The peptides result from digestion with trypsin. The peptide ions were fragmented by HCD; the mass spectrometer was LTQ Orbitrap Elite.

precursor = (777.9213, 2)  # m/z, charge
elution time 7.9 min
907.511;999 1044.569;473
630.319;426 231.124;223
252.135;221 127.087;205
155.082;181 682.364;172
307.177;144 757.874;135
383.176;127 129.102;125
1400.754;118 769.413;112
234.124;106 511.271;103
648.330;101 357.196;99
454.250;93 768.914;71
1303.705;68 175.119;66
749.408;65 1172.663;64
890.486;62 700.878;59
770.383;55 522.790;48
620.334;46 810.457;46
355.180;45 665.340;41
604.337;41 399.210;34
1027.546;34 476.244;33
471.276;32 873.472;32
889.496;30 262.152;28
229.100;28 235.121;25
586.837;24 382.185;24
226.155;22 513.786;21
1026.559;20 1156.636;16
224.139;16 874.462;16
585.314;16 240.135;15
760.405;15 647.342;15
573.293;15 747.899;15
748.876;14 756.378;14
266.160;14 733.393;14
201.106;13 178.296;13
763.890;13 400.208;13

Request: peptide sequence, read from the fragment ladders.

Given a precursor m/z of 777.9213 and a charge of 2+, the neutral mass equals 1553.828 Da.

y ions read from the C-terminal end; the starting point is water plus a proton (19.018):
y1 175.119: +156.101 = R
y2 262.152: +87.033 = S
y3 399.210: +137.058 = H
y5 585.314: +186.104 = maybe S + V; order not shown
y6 682.364: +97.050 = P
y7 810.457: +128.093 = K
y8 907.511: +97.054 = P
y9 1044.569: +137.058 = H
y10 1172.663: +128.094 = K
y11 1303.705: +131.042 = M
y12 1400.754: +97.049 = P
Between the last y ion and the whole peptide (MH+): 154.08 = maybe G + P; order not shown

The b-ion series, read from the N-terminus, with a start of 1.007 (one proton):
b2 155.082: +154.075 = maybe G + P; order not shown
b3 252.135: +97.053 = P
b4 383.176: +131.041 = M
b5 511.271: +128.095 = K
b6 648.330: +137.059 = H
b8 873.472: +225.142 = maybe K + P; order not shown
b? 1156.636: +283.164 = a gap of unknown composition
Delta (MH+ - H2O - last b): 380.19 = a gap of unknown composition

What the steps support is <154.075>PMKHPKP<186.104>HSR; they leave the rest open.

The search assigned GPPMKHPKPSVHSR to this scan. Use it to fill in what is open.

154.075: GP, 154.074 by calculation
186.104: SV, 186.100 by calculation
Peptide mass: 1553.825 Da (calculated).

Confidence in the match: almost certain
Assigned peaks: 175.119 (y1 +R), 262.152 (y2 +S), 399.210 (y3 +H), 585.314 (y5 +SV), 682.364 (y6 +P), 810.457 (y7 +K), 907.511 (y8 +P), 1044.569 (y9 +H), 522.790 (y9++), 1172.663 (y10 +K), 586.837 (y10++), 1303.705 (y11 +M), 1400.754 (y12 +P), 700.878 (y12++), 749.408 (y13++ +P), 155.082 (b2 +GP), 252.135 (b3 +P), 383.176 (b4 +M), 511.271 (b5 +K), 648.330 (b6 +H), 873.472 (b8 +PK), 1156.636 (b11 +PSV), 647.342 (b12++ +H), 382.185 (y3-NH3), 665.340 (y6-NH3), 889.496 (y8-H2O), 890.486 (y8-NH3), 1026.559 (y9-H2O), 1027.546 (y9-NH3), 513.786 (y9-H2O++), 234.124 (b3-H2O), 630.319 (b6-H2O), 127.087 (a2), 224.139 (a3), 355.180 (a4), 620.334 (a6), 768.914 (precursor-H2O++), 769.413 (precursor-NH3++), 201.106 (PM-CO internal), 226.155 (PK internal), 229.100 (PM internal), 235.121 (HP internal), 266.160 (KH internal), 357.196 (PMK internal), 454.250 (PPMK internal)